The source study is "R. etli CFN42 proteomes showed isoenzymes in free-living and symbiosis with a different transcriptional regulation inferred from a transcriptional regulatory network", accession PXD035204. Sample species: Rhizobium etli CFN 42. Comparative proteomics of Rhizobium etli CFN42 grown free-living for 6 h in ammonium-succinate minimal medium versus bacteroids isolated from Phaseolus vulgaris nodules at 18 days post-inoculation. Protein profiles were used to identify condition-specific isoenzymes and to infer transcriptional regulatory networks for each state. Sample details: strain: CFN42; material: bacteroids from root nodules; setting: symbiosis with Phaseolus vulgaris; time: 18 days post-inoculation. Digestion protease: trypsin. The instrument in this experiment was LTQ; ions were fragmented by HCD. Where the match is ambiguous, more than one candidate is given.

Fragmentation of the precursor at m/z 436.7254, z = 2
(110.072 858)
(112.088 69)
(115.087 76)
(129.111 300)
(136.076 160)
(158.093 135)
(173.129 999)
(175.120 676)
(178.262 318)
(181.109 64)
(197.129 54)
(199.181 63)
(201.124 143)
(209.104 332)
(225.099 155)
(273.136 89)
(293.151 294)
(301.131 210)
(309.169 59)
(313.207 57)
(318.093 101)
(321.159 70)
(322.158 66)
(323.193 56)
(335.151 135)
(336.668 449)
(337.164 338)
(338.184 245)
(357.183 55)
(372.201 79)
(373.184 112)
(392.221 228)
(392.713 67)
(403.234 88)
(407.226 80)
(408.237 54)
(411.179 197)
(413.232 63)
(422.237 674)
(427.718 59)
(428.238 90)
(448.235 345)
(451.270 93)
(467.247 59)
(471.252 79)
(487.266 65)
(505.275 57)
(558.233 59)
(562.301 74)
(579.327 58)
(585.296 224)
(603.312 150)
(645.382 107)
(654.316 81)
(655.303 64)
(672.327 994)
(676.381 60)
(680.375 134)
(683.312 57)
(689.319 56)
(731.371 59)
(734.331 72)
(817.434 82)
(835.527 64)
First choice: SISHLC(cam)R
Certainty: 98%
Mods: carbamidomethylation on C6
Chemical formula: C35H61N13O11S
Error: +3.2 ppm
From protein: Probable transcriptional regulator protein, Cro/CI family (RHE_PC00134, Q2K1H8)
Protein positions: 17-23
Organism: Rhizobium etli
Fragment annotation: 173.129 [a2], 672.327 [y5], 110.072 [imm. H], 175.120 [y1], 336.668 [y5(2+)], 448.235 [y3], 293.151 [y4(2+)], 338.184 [internal ISH], 585.296 [y4], 225.099 [internal SH], 201.124 [b2], 335.151 [y2], 158.093 [y1-NH3], 451.270 [internal ISHL], 654.316 [y5-H2O], 112.088 [imm. R-NH3], 655.303 [y5-NH3], 427.718 [prec-H2O(2+)]